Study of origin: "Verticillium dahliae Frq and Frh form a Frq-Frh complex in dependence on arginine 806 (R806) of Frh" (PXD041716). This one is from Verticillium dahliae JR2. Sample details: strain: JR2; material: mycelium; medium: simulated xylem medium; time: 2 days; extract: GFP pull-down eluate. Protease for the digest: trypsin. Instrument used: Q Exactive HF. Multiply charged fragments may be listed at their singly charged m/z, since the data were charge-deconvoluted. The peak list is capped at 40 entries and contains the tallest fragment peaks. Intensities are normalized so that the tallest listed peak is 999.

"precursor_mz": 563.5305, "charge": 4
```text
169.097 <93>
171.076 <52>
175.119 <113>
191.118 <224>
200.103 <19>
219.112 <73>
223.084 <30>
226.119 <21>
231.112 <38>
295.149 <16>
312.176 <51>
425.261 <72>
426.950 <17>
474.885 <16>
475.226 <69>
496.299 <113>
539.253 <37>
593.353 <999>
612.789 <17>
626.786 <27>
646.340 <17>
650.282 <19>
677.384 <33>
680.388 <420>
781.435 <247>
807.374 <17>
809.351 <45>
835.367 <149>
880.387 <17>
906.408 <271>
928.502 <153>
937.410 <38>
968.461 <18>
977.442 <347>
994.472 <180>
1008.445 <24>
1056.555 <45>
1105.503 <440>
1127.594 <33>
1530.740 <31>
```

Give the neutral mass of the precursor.
Applying (m/z − 1.00728) × 4 yields 2250.093 Da.

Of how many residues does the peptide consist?
Residues: 22.

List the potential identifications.
FAPAGSEAHGQAAQFTSPALHR
ID confidence: confident, 99%
Next best: none close

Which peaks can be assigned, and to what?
{"AP internal": 169.097, "y1": 175.119, "a2": 191.118, "QA internal": 200.103, "b2": 219.112, "PAG internal": 226.119, "y2-NH3": 295.149, "y2": 312.176, "y3": 425.261, "y4": 496.299, "y5": 593.353, "y6": 680.388, "y7": 781.435, "y8": 928.502, "y19++": 968.461, "y9": 1056.555, "y10": 1127.594}

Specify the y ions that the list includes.
y1, y2, y3, y4, y5, y6, y7, y8, y9, y10 and y19.

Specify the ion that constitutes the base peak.
The ion y5 gives the peak at m/z 593.353; it corresponds to the last 5 residues (PALHR), charge 1+.